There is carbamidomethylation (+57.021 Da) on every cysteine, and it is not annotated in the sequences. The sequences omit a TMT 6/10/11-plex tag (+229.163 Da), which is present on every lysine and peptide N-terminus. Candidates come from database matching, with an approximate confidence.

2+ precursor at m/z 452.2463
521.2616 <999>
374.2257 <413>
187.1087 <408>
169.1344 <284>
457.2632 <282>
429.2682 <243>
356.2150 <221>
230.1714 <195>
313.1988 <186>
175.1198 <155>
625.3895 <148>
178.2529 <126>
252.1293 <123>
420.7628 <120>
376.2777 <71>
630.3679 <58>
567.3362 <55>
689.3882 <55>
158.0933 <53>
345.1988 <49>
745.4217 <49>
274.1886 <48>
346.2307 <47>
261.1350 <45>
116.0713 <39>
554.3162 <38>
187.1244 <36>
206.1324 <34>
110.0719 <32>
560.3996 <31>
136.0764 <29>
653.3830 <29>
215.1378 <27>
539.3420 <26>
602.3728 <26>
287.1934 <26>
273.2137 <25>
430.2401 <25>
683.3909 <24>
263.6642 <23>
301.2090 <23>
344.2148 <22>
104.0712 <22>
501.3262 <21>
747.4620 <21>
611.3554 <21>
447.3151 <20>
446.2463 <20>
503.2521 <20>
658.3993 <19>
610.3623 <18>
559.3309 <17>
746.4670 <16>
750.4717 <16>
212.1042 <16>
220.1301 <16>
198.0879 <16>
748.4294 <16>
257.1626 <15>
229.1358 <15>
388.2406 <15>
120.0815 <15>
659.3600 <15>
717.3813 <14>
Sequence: GSM(+15.99)PVPA
Reliability: highly likely, 85%
Next best: another sequence or form (less likely, 15%)
Theoretical neutral mass: 902.4734 Da
Intensity explained: 52%
Backbone bonds with an ion: 4 of 6
Protein: Acetyl-CoA carboxylase, biotin carboxyl carrier protein (Dhaf_3508, B8FQ65)
Protein's organism: Desulfitobacterium hafniense
Peptide ends: one end was not made by the enzyme
Residues whose order the peaks leave open: P4-V5, P6-A7
Peak assignments: y2 = 187.1087, tag ion = 230.1714, b1 = 287.1934, a2 = 346.2307, b2-H2O = 356.2150, b2 = 374.2257, b3-CH4SO = 457.2632, b3-H2O = 503.2521, b3 = 521.2616, b4-CH4SO = 554.3162, b5-CH4SO = 653.3830, a5 = 689.3882, b5 = 717.3813

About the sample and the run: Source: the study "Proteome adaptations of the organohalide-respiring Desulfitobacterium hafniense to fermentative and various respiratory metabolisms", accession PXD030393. The biological source of the sample is Desulfitobacterium hafniense DCB-2. Experimental condition: strain: DCB-2; material: cells; extract: OFF-Gel peptide fraction; fraction: 06. The sample was digested using trypsin. Fragmentation: HCD; instrument: Orbitrap Fusion Lumos.